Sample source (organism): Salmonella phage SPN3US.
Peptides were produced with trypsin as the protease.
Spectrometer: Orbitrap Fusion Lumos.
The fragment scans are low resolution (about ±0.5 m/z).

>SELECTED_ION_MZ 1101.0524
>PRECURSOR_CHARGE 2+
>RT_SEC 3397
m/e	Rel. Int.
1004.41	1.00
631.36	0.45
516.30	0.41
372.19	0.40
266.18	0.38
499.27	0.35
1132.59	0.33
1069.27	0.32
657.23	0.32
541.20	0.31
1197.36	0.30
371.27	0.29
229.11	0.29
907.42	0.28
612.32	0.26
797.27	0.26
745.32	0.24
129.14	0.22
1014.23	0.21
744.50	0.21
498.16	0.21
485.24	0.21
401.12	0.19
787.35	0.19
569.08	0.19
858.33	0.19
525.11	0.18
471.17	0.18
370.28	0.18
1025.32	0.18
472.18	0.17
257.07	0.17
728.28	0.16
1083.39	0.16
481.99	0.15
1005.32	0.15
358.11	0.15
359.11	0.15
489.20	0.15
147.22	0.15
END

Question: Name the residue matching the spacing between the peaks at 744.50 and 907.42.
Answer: The gap equals 162.92 and corresponds to tyrosine (Y), which has a residue mass of 163.06.

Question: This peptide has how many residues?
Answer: Residues: 19.

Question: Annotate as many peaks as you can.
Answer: 147.22 is y1, 516.30 is y4, 631.36 is y5, 744.50 is y6, 907.42 is y7, 1004.41 is y8, 1132.59 is y9, 401.12 is b4, 657.23 is b7, 1069.27 is b10, 1197.36 is b11, 129.14 is y1-H2O, 370.28 is y3-H2O, 371.27 is y3-NH3, 498.16 is y4-H2O, 499.27 is y4-NH3, 569.08 is b6-NH3, 787.35 is b8-NH3, 1005.32 is y8 13C

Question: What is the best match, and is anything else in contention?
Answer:
1) GDIDANAFQHKPYLDQQIK	99%